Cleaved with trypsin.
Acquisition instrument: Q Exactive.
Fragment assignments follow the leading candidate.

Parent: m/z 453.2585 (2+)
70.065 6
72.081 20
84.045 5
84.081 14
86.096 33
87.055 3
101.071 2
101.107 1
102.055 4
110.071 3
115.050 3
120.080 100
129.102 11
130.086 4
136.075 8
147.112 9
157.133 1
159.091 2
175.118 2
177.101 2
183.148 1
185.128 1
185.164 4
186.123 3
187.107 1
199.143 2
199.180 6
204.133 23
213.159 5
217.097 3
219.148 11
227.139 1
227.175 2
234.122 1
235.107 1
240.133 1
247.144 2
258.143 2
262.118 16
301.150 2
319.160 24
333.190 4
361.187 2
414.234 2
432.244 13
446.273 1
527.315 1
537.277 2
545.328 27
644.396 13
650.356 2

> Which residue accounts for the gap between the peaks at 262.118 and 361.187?
A gap of 99.069 fits valine (V), residue mass 99.068.

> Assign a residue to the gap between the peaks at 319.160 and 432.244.
Taking the difference yields 113.084, in agreement with leucine or isoleucine (L/I), residue mass 113.084.

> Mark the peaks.
Imm-F at 120.080; Imm-L/I at 86.096; y(5) at 545.328; y(3) at 319.160; y(2) at 204.133; Imm-V at 72.081; b(3) at 262.118; Imm-K-NH3 at 84.081; y(6) at 644.396; y(4) at 432.244; y(1)-H2O at 129.102; internal FV-CO at 219.148; y(1) at 147.112; internal LI-CO at 199.180; internal VL at 213.159; y(1)-NH3 at 130.086; a(4) at 333.190; internal VL-CO at 185.164; a(2) at 87.055; b(2) at 115.050; y(2)-H2O at 186.123; y(3)-H2O at 301.150; internal FV at 247.144; internal LI at 227.175; y(4)-H2O at 414.234; b(4) at 361.187; a(3) at 234.122; Imm-K at 101.107; y(5)-H2O at 527.315; y(2)-NH3 at 187.107

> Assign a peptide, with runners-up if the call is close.
GGFVLIDGK
Est. probability: 99%

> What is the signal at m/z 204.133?
You are looking at y(2) at m/z 204.133, which corresponds to the last 2 residues (GK), charge 1+.

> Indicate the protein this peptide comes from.
SELENBP1 (MEDL_16819, A0A8S3R0G6), residues 167 to 175.

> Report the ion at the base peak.
The m/z 120.080 peak is Imm-F, meaning the immonium ion of phenylalanine.